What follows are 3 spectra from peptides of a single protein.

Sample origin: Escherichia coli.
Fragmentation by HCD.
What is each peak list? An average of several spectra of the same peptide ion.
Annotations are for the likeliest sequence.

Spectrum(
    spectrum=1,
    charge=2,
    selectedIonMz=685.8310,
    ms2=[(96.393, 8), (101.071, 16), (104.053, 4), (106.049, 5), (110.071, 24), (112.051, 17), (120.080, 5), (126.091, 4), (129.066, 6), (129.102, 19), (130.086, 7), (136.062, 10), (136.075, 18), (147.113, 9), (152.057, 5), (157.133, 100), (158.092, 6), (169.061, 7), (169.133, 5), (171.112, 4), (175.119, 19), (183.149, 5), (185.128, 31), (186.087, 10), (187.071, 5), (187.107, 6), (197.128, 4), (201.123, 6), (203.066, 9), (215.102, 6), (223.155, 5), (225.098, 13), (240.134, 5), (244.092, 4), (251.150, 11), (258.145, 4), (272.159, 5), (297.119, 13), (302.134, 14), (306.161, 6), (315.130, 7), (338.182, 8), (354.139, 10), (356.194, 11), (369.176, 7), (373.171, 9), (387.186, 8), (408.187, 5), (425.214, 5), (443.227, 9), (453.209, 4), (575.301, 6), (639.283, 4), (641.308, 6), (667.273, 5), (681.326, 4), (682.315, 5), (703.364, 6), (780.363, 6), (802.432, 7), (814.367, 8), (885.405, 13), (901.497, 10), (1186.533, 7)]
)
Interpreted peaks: y1 +S = 106.05; y3 +HL = 356.19; y4 +S = 443.23; y7 +DQQ = 814.37; y8 +A = 885.41; y11 +SDV = 1186.53; b2 +AI = 185.13; b3 +S = 272.16; b4 +D = 387.19; y2-H2O = 201.12; y3-H2O = 338.18; y4-H2O = 425.21; y6-H2O = 681.33; y6-NH3 = 682.32; y12-H2O++ = 641.31; b4-H2O = 369.18; a2 = 157.13; int VA = 171.11; int AD = 187.07; int DV-CO = 187.11; int SD = 203.07; int DV = 215.10; int HL-CO = 223.16; int SH = 225.10; int DQ = 244.09; int HL = 251.15; int SDV = 302.13; int ADQ = 315.13; int SDVA = 373.17; Imm-Q = 101.07; Imm-H = 110.07
Best match: AISDVADQQSHLS
Match probability: 0.99

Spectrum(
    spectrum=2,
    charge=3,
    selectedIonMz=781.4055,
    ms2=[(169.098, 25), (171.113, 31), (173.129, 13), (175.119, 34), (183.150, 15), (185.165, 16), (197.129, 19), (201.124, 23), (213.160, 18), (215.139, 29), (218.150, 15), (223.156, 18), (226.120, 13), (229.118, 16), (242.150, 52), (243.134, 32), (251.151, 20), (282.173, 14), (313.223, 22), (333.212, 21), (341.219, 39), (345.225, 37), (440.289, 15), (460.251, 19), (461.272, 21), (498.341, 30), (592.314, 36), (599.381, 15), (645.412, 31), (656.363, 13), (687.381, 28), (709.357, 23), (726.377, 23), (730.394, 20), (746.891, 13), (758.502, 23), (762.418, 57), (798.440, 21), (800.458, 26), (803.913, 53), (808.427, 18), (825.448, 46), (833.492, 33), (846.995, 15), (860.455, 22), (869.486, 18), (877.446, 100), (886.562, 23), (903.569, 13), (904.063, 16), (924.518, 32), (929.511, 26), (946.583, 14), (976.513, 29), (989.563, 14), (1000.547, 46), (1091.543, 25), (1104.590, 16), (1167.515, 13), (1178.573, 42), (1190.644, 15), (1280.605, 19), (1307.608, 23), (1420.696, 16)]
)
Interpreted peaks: y1 +R = 175.12; y3 +AV = 345.23; y4 +N(deam) = 460.25; y6 +NL = 687.38; y7 +L = 800.46; y8 +E = 929.51; y9 +A = 1000.55; b6 = 656.36; b8 +AA = 798.44; b9 +A = 869.49
Best match: ADDKLIAAAEAC(cam)IAELNLN(deam)AVR
Match probability: 0.98

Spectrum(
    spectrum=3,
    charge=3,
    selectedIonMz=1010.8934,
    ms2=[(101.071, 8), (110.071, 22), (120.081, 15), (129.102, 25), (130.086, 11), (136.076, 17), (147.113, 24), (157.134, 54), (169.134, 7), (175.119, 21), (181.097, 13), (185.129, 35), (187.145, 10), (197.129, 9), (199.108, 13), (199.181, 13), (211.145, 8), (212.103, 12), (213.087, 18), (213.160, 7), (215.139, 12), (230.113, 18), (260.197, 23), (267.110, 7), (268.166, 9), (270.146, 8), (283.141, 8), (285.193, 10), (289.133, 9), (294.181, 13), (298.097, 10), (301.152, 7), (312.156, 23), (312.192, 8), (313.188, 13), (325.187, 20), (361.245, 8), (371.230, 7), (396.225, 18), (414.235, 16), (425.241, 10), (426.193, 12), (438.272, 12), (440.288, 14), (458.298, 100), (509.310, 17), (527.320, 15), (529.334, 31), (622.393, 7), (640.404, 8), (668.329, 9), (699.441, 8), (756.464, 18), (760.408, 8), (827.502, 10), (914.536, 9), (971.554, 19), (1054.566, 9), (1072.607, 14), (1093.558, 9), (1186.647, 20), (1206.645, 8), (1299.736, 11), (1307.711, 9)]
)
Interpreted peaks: y1 +K = 147.11; y2 +L = 260.20; y3 +T = 361.25; y4 +P = 458.30; y5 +A = 529.33; y7 +GL = 699.44; y8 +G = 756.46; y9 +A = 827.50; y10 +S = 914.54; y11 +G = 971.55; y12 +T = 1072.61; y13 +N = 1186.65; y14 +I = 1299.74; b2 +AL = 185.13; b4 +GA = 313.19; b5 +T = 414.24; b6 +L = 527.32; b7 +L = 640.40; b12 = 1307.71; b14++ +PD = 760.41; y1-H2O = 129.10; y1-NH3 = 130.09; y4-H2O = 440.29; b5-H2O = 396.23; b6-H2O = 509.31; b7-H2O = 622.39; a2 = 157.13; a4 = 285.19; int PT-H2O = 181.10; int TL-CO = 187.15; int TL-H2O = 197.13; int PT = 199.11; int GAT-H2O = 212.10; int PD = 213.09; int VI = 213.16; int TL = 215.14; int GAT = 230.11; int EH = 267.11; int APT = 270.15; int C(cam)K = 289.13; int PTL-H2O = 294.18; int HC(cam) = 298.10; int PDV = 312.16; int PTL = 312.19; int PDVI = 425.24; int HC(cam)K = 426.19; Imm-H = 110.07
Best match: ALGATLLLEHC(cam)KPDVIINTGSAGGLAPTLK
Match probability: 0.99

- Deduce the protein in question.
  5'-methylthioadenosine/S-adenosylhomocysteine nucleosidase (mtnN, P0AF12).

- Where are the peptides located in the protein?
  ALGATLLLEHCKPDVIINTGSAGGLAPTLK (56-85), ADDKLIAAAEACIAELNLNAVR (121-142), AISDVADQQSHLS (194-206).

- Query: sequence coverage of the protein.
  The peptides include 65 of the 232 residues of the protein (28%).